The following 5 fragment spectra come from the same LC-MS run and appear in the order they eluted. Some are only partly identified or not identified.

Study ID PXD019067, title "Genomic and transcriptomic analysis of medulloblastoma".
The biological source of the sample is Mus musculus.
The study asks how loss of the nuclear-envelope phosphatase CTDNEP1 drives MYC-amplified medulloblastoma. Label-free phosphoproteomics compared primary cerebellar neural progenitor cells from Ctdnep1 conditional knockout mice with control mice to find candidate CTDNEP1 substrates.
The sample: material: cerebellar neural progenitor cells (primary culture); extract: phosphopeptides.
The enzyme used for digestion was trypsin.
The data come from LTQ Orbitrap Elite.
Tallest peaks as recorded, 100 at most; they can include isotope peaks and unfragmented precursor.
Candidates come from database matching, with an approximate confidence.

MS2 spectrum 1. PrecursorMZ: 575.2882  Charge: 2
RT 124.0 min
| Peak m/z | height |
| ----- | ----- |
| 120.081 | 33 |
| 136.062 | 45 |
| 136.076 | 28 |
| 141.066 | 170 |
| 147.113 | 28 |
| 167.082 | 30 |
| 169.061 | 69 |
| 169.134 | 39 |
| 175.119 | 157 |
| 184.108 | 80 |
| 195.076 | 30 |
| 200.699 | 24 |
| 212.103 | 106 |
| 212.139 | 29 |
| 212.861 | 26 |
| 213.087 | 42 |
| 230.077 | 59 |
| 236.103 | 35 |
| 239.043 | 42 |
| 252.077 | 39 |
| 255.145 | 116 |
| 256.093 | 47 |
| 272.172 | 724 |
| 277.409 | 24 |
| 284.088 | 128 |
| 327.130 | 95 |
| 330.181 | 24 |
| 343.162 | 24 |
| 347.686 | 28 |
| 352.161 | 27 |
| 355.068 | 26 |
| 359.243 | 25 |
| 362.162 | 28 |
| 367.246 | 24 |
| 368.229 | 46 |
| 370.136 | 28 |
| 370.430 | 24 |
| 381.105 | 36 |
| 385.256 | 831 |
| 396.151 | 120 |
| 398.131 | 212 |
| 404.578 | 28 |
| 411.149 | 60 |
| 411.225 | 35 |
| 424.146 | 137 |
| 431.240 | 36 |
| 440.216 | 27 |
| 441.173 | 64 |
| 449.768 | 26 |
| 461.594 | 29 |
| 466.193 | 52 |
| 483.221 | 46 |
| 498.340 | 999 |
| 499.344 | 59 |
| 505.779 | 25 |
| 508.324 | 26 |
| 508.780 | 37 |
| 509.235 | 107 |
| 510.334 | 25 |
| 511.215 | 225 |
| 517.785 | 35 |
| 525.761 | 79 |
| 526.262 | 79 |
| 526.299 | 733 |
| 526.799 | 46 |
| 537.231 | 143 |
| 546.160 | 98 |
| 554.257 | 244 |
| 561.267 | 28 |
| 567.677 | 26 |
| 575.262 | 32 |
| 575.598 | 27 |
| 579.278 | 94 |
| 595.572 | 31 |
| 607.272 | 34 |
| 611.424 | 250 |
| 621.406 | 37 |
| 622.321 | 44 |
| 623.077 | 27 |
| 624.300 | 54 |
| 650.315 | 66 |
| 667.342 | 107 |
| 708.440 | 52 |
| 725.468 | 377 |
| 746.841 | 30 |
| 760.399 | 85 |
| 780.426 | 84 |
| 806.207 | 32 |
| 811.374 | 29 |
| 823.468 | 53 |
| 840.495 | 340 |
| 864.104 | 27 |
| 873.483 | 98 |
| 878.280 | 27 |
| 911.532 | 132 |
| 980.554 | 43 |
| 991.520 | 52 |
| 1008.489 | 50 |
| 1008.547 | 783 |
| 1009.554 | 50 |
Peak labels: 175.119 (y1 +R), 272.172 (y2 +P), 385.256 (y3 +L), 498.340 (y4 +I), 611.424 (y5 +L), 725.468 (y6 +N), 840.495 (y7 +D), 911.532 (y8 +A), 239.043 (b2 +AS[Phospho]), 255.145 (y2-NH3), 367.246 (y3-H2O), 368.229 (y3-NH3), 708.440 (y6-NH3), 823.468 (y7-NH3), 980.554 (y9-H3PO4), 141.066 (b2-H3PO4), 212.103 (b3-H3PO4), 327.130 (b4-H3PO4), 441.173 (b5-H3PO4), 554.257 (b6-H3PO4), 667.342 (b7-H3PO4), 780.426 (b8-H3PO4), 526.299 (precursor-H3PO4^2), 230.077 (int DN), 343.162 (int DNL), 499.344 (y4 M+1), 526.799 (precursor-H3PO4^2 M+1)
Match: AS[Phospho]ADNLILPR
Conf.: firm
Lower-ranked matches: none close

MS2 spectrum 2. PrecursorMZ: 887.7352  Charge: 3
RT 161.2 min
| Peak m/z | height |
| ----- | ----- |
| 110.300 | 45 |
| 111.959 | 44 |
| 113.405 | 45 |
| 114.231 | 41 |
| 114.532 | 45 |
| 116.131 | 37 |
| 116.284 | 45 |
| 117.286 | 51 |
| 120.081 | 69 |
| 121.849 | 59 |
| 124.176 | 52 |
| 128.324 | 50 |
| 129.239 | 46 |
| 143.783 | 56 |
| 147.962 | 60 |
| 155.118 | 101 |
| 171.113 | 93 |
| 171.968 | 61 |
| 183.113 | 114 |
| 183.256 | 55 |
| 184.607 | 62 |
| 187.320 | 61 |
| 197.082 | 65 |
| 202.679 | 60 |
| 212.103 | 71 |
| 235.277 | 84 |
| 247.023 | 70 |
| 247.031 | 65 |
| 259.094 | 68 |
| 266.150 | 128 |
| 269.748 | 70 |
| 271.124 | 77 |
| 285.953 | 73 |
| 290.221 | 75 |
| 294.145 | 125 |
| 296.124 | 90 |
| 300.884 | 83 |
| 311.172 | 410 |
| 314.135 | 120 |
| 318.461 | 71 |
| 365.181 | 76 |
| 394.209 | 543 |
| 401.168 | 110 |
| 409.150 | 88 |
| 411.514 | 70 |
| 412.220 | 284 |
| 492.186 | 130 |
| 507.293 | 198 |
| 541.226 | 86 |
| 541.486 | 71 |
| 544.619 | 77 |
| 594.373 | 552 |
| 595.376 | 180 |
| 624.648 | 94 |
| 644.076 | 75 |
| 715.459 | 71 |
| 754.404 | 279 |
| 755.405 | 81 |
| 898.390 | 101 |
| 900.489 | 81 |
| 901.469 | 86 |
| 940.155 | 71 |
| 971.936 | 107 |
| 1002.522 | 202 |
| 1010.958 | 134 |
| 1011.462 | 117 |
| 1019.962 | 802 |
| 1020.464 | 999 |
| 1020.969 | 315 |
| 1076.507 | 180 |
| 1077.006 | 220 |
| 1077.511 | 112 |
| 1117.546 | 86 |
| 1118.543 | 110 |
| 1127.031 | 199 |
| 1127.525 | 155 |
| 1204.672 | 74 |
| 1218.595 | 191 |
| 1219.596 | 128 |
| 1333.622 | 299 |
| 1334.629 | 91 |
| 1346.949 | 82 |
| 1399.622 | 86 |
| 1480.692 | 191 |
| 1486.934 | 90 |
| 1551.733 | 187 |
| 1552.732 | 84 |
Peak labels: 594.373 (y5), 754.404 (y6 +C[Carbamidomethyl]), 901.469 (y7 +F), 1002.522 (y8 +T), 1117.546 (y9 +D), 1218.595 (y10 +T), 1333.622 (y11 +D), 1480.692 (y12 +F), 1551.733 (y13 +A), 1019.962 (y18^2), 1076.507 (y19^2 +L), 1127.031 (y20^2 +T), 409.150 (b3 +S[Phospho]LQ), 1010.958 (y18-H2O^2), 183.113 (b2-H3PO4), 311.172 (b3-H3PO4), 412.220 (b4-H3PO4), 492.186 (b4-H2O), 296.124 (int PTD-H2O), 314.135 (int PTD), 401.168 (int PTDS), 120.081 (Imm-F), 595.376 (y5 M+1), 755.405 (y6 M+1), 1011.462 (y18-H2O^2 M+1), 1020.464 (y18^2 M+1), 1020.969 (y18^2 M+2), 1077.006 (y19^2 M+1), 1077.511 (y19^2 M+2), 1118.543 (y9 M+1), 1127.525 (y20^2 M+1), 1219.596 (y10 M+1), 1334.629 (y11 M+1), 1552.732 (y13 M+1)
Match: S[Phospho]LQTLPTDSSAFDTDTFC[Carbamidomethyl]PPRPK
Conf.: firm
Lower-ranked matches: none close

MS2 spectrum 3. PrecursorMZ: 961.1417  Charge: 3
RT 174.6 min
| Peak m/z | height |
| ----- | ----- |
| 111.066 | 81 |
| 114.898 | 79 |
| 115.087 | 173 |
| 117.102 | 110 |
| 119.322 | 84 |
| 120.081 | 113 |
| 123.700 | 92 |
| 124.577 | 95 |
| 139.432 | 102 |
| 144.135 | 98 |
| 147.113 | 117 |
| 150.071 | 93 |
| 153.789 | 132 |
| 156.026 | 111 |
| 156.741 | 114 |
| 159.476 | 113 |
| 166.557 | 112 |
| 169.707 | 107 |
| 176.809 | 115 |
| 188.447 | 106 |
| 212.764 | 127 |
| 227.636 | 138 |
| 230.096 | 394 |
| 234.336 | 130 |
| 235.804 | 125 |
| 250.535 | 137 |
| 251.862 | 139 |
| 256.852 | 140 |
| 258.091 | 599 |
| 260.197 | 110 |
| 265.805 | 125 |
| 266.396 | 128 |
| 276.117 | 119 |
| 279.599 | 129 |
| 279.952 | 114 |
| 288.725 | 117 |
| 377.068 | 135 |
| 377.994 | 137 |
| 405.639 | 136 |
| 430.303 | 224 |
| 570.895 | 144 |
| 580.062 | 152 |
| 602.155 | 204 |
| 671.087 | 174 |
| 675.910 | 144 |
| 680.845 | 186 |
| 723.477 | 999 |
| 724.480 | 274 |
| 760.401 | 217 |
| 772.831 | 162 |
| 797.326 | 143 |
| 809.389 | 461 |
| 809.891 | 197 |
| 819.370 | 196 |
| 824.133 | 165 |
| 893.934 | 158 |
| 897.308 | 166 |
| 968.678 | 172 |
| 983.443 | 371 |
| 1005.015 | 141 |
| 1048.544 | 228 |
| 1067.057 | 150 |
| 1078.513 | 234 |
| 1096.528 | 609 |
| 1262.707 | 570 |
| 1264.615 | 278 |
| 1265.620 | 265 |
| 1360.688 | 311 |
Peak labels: 147.113 (y1 +K), 260.197 (y2 +I), 430.303 (y4 +GL), 723.477 (y7 +PPV), 1048.544 (y10 +TGS[Phospho]), 1360.688 (y13 +PSQ), 680.845 (y13^2), 809.389 (y15^2 +PC[Carbamidomethyl]), 983.443 (b11), 1096.528 (b12 +L), 1264.615 (b14 +PA), 1262.707 (y13-H3PO4), 760.401 (y15-H3PO4^2), 230.096 (int PC[Carbamidomethyl]-CO), 258.091 (int PC[Carbamidomethyl]), 724.480 (y7 M+1), 809.891 (y15^2 M+1), 1265.620 (b14 M+1)
Match: AGVGGTEGPEQLPAPC[Carbamidomethyl]PSQTGS[Phospho]PPVGLIK
Conf.: fair
Lower-ranked matches: AGVGGTEGPEQLPAPC[Carbamidomethyl]PSQT[Phospho]GSPPVGLIK - speculative
Same sequence; the site is what is uncertain.

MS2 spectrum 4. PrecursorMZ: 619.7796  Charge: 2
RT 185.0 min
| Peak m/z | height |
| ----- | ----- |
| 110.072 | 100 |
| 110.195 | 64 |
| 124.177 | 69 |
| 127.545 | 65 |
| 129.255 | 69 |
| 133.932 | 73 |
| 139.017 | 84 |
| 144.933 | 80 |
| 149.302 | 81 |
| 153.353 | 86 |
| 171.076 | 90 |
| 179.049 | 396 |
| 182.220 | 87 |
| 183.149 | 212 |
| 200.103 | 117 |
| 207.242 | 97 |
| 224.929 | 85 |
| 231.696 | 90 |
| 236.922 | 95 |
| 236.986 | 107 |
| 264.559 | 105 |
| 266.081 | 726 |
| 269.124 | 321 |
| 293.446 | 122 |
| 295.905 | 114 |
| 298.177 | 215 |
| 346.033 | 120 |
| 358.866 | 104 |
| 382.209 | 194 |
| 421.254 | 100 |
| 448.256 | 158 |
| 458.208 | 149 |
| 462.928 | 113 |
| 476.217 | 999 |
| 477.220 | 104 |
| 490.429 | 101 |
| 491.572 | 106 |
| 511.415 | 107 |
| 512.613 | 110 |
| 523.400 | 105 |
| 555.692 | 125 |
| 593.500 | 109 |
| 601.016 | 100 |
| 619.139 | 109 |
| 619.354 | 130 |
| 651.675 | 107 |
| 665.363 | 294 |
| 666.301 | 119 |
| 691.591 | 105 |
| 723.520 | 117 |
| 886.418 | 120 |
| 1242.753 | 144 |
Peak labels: 179.049 (y1 +C[Carbamidomethyl]), 266.081 (y2 +S), 476.217 (y4 +PL), 200.103 (b2 +AQ), 458.208 (y4-H2O), 269.124 (b3-H3PO4), 382.209 (b4-H3PO4), 665.363 (b7-H3PO4), 298.177 (int LPS), 477.220 (y4 M+1)
Match: AQS[Phospho]LPSVPLSC[Carbamidomethyl]
Conf.: good
Lower-ranked matches: AQSLPS[Phospho]VPLSC[Carbamidomethyl] - speculative
Same sequence; the site is what is uncertain.

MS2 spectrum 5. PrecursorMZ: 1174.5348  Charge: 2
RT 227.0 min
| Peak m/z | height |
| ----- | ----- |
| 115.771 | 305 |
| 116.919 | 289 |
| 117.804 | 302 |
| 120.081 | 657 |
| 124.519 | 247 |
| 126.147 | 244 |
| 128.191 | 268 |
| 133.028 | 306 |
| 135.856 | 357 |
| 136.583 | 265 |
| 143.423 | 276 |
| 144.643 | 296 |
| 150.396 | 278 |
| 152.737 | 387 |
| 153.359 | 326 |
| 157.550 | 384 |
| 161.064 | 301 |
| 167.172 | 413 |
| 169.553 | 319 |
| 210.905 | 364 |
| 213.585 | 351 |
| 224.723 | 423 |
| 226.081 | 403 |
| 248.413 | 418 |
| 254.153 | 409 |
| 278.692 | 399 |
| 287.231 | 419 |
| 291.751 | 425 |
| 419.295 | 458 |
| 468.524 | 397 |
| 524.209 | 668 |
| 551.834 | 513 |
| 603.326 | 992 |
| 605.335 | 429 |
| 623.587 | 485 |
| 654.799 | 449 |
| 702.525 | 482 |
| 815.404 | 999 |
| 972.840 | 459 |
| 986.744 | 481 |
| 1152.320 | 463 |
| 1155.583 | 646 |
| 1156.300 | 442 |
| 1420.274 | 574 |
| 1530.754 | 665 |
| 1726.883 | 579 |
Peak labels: 603.326 (y5), 815.404 (y7 +PD), 1155.583 (y11), 1530.754 (y14 +DFI), 1726.883 (y16 +PV), 524.209 (b5-H3PO4), 120.081 (Imm-F)
Match: DS[Phospho]PQNPVDFISGPVPDSPFPR
Conf.: good
Lower-ranked matches: none close